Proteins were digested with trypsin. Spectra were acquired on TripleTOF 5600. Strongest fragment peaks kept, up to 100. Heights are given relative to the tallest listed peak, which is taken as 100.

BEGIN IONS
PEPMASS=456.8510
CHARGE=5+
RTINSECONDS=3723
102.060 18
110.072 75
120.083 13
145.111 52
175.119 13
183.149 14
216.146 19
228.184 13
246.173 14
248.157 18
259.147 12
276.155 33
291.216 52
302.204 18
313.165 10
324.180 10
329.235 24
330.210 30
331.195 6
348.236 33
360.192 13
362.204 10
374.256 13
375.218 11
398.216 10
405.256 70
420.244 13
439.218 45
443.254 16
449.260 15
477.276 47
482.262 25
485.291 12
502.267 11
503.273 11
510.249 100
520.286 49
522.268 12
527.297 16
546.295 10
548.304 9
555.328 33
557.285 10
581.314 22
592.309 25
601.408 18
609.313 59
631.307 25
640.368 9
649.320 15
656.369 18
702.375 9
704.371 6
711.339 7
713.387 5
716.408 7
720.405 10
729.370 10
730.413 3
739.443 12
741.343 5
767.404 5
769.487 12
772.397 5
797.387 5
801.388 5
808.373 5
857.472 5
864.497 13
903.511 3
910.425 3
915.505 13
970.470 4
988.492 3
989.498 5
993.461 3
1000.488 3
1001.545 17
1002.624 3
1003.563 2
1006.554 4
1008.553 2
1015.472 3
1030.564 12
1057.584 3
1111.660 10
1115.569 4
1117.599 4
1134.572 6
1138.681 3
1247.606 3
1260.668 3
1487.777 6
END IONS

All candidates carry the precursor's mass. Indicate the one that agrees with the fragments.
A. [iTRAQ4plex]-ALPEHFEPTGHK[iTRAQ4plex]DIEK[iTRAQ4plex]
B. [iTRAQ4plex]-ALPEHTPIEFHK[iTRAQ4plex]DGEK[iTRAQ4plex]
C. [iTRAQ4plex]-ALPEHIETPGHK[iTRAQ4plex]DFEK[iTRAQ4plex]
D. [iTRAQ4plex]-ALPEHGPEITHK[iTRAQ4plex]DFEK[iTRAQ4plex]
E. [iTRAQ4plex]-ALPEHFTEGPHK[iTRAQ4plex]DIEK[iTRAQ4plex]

Option B: [iTRAQ4plex]-ALPEHTPIEFHK[iTRAQ4plex]DGEK[iTRAQ4plex].

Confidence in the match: near certain, 99%
Fragment matches:
y1 +K[iTRAQ4plex]	291.216
y3 +GE	477.276
y4 +D	592.309
y5 +K[iTRAQ4plex]	864.497
y6 +H	1001.545
b1 +[iTRAQ4plex]-A	216.146
b2 +L	329.235
b4 +PE	555.328
b8	1003.563
y8-NH3	1260.668
imm(H)	110.072
imm(F)	120.083
cleaved tag	145.111